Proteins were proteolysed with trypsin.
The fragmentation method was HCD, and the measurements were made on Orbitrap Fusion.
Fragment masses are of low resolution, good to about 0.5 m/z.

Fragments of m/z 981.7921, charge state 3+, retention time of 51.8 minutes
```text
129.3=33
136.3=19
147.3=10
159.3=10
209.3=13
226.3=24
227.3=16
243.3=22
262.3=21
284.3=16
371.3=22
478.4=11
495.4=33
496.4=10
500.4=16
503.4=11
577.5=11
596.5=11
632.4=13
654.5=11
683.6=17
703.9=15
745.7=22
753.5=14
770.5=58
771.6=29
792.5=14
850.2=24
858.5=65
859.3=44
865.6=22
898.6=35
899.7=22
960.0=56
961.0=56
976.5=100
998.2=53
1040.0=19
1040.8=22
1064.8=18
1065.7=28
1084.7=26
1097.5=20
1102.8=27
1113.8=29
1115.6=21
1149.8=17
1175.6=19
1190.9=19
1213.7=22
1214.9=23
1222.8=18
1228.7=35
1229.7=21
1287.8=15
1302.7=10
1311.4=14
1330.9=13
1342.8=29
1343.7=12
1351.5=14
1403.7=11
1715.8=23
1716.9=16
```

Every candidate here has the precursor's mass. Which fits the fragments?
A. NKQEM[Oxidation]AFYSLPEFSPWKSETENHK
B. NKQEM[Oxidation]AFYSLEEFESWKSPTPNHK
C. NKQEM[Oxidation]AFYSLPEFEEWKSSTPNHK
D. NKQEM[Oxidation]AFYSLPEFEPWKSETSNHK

C
b and y ions matched to peaks: 17 for A, 17 for B, 24 for C and 19 for D.

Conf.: 99%
Interpreted peaks:
129.3: y1-H2O
136.3: imm Y
147.3: y1
159.3: imm W
226.3: b2-NH3
243.3: b2
284.3: y2
371.3: b3
478.4: y4-NH3
495.4: y4
496.4: y4 iso1
500.4: b4
596.5: y5
683.6: y6
745.7: y12++
753.5: y7-NH3
770.5: y7
771.6: y7 iso1
792.5: b13-H2O++
858.5: y14++
865.6: b7
898.6: y8
899.7: y8 iso1
1040.0: y17++
1084.7: y9
1097.5: b9-H2O
1113.8: y18++
1115.6: b9
1213.7: y10
1222.8: y20++
1228.7: b10
1229.7: b10 iso1
1330.9: b22++
1342.8: y11
1343.7: y11 iso1
1351.5: y22++
1715.8: y14
1716.9: y14 iso1